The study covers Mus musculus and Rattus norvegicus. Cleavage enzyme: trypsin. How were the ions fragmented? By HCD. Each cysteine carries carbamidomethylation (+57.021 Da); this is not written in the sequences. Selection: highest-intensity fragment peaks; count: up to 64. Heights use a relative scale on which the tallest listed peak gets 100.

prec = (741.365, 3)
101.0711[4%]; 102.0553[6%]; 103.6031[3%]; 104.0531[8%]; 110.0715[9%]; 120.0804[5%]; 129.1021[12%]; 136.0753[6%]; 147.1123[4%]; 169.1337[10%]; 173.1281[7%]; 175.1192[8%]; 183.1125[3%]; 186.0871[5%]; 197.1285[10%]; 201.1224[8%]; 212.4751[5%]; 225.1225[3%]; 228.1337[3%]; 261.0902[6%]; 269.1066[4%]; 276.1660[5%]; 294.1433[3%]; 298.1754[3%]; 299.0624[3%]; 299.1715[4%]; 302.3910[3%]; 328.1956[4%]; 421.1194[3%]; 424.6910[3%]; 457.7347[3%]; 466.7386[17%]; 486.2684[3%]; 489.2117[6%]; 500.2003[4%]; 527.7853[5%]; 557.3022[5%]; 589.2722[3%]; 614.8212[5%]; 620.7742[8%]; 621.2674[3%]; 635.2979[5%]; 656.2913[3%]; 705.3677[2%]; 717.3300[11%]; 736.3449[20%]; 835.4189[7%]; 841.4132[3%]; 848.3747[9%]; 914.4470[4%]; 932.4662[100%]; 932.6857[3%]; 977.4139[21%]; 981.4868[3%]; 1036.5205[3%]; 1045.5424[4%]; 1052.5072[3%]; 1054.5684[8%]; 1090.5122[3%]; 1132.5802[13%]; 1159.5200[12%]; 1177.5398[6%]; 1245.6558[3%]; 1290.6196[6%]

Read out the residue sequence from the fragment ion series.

The neutral mass calculated from the precursor m/z 741.365 and charge 3+ is 2221.073 Da.

Reading the y ions from the C-terminus, with water plus a proton (19.018) as the start:
y1 175.1192: +156.1014 = R
y2 276.1660: +101.0468 = T
y? 635.2979: +359.1319 = a gap (residues unknown)
y? 736.3449: +101.0470 = T
y? 835.4189: +99.0740 = V
y? 932.4662: +97.0473 = P
y? 1045.5424: +113.0762 = L/I
y? 1132.5802: +87.0378 = S
y? 1245.6558: +113.0756 = L/I
From: last y ion; to: whole peptide (MH+); difference: 976.42 = a gap (residues unknown)

The b series goes from the N-terminus, and its starting value is a proton (1.007):
b? 328.1956: +327.1883 = a gap (residues unknown)
b? 486.2684: +158.0728 = maybe A + S, or G + T; order not shown
b? 557.3022: +71.0338 = A
b? 717.3300: +160.0278 = C(+57.02)
b? 848.3747: +131.0447 = M
b? 977.4139: +129.0392 = E
b? 1090.5122: +113.0983 = L/I
b? 1177.5398: +87.0276 = S
b? 1290.6196: +113.0798 = L/I

What the steps support is (327.1883 Da)(158.0728 Da)ACMELSLPVT(359.1319 Da)TR; they leave the rest open. L = Leu or Ile.

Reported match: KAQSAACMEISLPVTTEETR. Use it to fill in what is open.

327.1883 Da is KAQ, whose residues add up to 327.191.
158.0728 Da is SA, whose residues add up to 158.069.
359.1319 Da is TEE, whose residues add up to 359.133.
The peptide's calculated mass is 2221.072 Da.

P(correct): 0.99
Interpreted peaks:
* 101.07 = imm Q
* 102.06 = imm E
* 104.05 = imm M
* 169.13 = internal PV-CO
* 173.13 = internal IS-CO
* 175.12 = y1
* 183.11 = b2-NH3
* 197.13 = internal PV
* 201.12 = internal IS
* 261.09 = internal ME
* 276.17 = y2
* 298.18 = internal SLP
* 328.20 = b3
* 421.12 = internal CME
* 424.69 = b8^2
* 457.73 = y8-H2O^2
* 466.74 = y8^2
* 486.27 = b5
* 489.21 = b9^2
* 557.30 = b6
* 589.27 = b11^2
* 614.82 = y11-NH3^2
* 635.30 = y5
* 717.33 = b7
* 736.34 = y6
* 835.42 = y7
* 848.37 = b8
* 914.45 = y8-H2O
* 932.47 = y8
* 977.41 = b9
* 1045.54 = y9
* 1090.51 = b10
* 1132.58 = y10
* 1159.52 = b11-H2O
* 1177.54 = b11
* 1245.66 = y11
* 1290.62 = b12